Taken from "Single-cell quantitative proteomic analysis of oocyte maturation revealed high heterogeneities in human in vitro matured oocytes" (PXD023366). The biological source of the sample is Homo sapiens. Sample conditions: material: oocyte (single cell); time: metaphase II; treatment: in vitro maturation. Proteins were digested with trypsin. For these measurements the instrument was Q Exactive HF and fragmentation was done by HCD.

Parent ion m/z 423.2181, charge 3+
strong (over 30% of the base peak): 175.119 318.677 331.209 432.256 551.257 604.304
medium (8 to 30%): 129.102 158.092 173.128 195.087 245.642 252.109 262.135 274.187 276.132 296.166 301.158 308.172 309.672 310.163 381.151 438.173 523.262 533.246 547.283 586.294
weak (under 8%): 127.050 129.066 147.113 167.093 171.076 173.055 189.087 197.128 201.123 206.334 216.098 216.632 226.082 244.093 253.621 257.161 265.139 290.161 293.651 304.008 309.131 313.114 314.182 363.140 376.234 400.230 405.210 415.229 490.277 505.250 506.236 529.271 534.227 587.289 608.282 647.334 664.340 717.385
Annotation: y1 +R = 175.119 | y2 +V = 274.187 | y3 +G = 331.209 | y4 +T = 432.256 | y4^2 = 216.632 | y5 +D = 547.283 | y6 +G = 604.304 | y7 +I = 717.385 | b3 +LGH = 308.172 | b5 +NE = 551.257 | b5^2 = 276.132 | b6 +I = 664.340 | y1-NH3 = 158.092 | y2-NH3 = 257.161 | y3-NH3 = 314.182 | y4-NH3 = 415.229 | y5-H2O = 529.271 | y5-H2O^2 = 265.139 | y6-H2O = 586.294 | y6-H2O^2 = 293.651 | b3-H2O = 290.161 | b5-H2O = 533.246 | b5-NH3 = 534.227 | a5 = 523.262 | internal GH-CO = 167.093 | internal GD = 173.055 | internal GH = 195.087 | internal NE-CO = 216.098 | internal NE-H2O = 226.082 | internal NE = 244.093 | internal HN = 252.109 | internal GHN = 309.131 | internal HNE-H2O = 363.140 | internal HNE = 381.151 | internal GHNE = 438.173
Interpretation: LGHNEIGDTGVR - 99%
Chemical formula: C52H86N18O19
Cleavages seen: 8 of 11
Protein: NACHT, LRR and PYD domains-containing protein 9 (NLRP9, Q7RTR0)
Residues: 863-874
Neutral mass: 1266.632 Da